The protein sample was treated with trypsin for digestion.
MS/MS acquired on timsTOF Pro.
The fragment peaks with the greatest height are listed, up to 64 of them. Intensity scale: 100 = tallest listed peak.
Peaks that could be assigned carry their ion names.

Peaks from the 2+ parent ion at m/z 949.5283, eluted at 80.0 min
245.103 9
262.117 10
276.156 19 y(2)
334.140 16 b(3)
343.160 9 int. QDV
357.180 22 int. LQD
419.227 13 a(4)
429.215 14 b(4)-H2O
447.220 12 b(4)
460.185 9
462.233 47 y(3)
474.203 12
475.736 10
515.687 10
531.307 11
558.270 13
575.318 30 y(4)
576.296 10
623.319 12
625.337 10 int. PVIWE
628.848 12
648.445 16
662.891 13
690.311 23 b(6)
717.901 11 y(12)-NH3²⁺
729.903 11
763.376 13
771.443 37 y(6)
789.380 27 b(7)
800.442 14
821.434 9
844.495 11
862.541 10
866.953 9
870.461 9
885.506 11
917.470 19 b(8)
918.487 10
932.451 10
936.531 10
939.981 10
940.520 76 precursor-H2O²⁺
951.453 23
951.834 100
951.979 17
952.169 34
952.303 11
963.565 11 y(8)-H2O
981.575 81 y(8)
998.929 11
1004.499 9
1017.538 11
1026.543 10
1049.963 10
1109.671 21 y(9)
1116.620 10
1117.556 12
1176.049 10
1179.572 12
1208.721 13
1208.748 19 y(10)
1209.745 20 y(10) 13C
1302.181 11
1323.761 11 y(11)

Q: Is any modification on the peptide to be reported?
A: Nope.

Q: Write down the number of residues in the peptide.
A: A total of 16 residues.

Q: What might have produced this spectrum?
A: EFGLQDVKPLPVIWEK
Confidence: 0.99

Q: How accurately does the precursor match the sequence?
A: The deviation from the calculated m/z of 949.5247 is +3.7 ppm.

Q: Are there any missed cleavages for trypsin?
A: No missed sites.